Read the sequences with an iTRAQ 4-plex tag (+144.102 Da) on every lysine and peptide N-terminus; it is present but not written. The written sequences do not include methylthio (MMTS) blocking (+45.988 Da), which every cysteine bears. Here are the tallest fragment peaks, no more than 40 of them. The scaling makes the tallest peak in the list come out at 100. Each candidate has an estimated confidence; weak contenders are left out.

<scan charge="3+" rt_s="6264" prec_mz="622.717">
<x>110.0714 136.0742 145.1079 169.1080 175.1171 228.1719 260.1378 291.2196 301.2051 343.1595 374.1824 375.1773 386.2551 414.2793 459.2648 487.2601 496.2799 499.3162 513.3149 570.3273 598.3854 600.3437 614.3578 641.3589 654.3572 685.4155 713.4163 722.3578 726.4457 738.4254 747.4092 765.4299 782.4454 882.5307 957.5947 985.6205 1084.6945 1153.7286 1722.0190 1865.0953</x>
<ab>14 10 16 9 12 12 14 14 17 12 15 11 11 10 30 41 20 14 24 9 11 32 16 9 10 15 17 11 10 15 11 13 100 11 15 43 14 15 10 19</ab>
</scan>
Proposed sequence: DNLLIKVPATPAGIR
Reliability: high
Modifications: only the fixed ones | Chemical formula: C79[13C]6H148N22[15N]2O22 | Share of listed intensity explained: 59% | Backbone bonds with an ion: 10 of 14 | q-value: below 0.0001 | From protein: Transaldolase (tal, A0A2W1K779) | Residues: 133-147 | Protein's organism: Acidithiobacillus ferrooxidans | Measured neutral mass: 1865.129 Da | Order not fixed by the main ion series: P8-A9, P11-I14
Annotation: 145.11 is intact tag, 175.12 is y1, 260.14 is b1, 374.18 is b2, 459.26 is a3, 487.26 is b3, 496.28 is y5-NH3, 513.31 is y5, 600.34 is b4, 614.36 is y6, 713.42 is b5, 765.43 is y8-NH3, 782.45 is y8, 985.62 is b6, 1084.69 is b7, 1153.73 is y10

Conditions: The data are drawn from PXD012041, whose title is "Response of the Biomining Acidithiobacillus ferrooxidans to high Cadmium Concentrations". Sample organism: Acidithiobacillus ferrooxidans ATCC 53993. Conditions of this sample: strain: ATCC 53993; material: cells; itraq mix: control (114), adapted to 100 mM CdSO4 (115), 60 min shock in 75 mM CdSO4 (116). Digestion enzyme: trypsin. MS instrument: TripleTOF 5600.